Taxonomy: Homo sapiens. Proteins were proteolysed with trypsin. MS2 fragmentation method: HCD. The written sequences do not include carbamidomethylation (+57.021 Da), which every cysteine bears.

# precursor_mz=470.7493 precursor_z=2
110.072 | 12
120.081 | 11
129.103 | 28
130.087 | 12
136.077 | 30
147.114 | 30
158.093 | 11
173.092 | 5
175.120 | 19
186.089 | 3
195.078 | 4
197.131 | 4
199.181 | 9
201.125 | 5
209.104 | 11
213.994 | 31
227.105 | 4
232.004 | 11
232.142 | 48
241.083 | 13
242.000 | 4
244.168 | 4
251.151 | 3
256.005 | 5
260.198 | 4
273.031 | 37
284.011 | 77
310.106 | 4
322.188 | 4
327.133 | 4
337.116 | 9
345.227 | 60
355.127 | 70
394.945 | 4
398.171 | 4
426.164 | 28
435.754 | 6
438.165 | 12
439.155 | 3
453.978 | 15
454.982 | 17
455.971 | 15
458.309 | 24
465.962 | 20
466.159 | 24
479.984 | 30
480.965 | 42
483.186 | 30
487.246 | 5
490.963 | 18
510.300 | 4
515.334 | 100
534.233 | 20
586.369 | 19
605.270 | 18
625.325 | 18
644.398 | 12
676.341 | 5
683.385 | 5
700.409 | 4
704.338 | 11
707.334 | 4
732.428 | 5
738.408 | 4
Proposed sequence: (-17.03)-QENAGLLGR
Probability: 99%
Competing matches: none
Calculated mass: 939.4774 Da | Protein: Coiled-coil domain-containing protein 22 (CCDC22, O60826) | Position in protein: 615-623 | Species: Homo sapiens | Residues whose order the peaks leave open: Q1-E2
Fragment assignments: 175.12: y1 | 232.14: y2 | 345.23: y3 | 458.31: y4 | 515.33: y5 | 586.37: y6 | 700.41: y7 | 241.08: b2 | 355.13: b3 | 426.16: b4 | 483.19: b5 | 158.09: y1-NH3 | 683.39: y7-NH3 | 337.12: b3-H2O | 466.16: b5-NH3 | 327.13: a3 | 398.17: a4 | 186.09: int. NA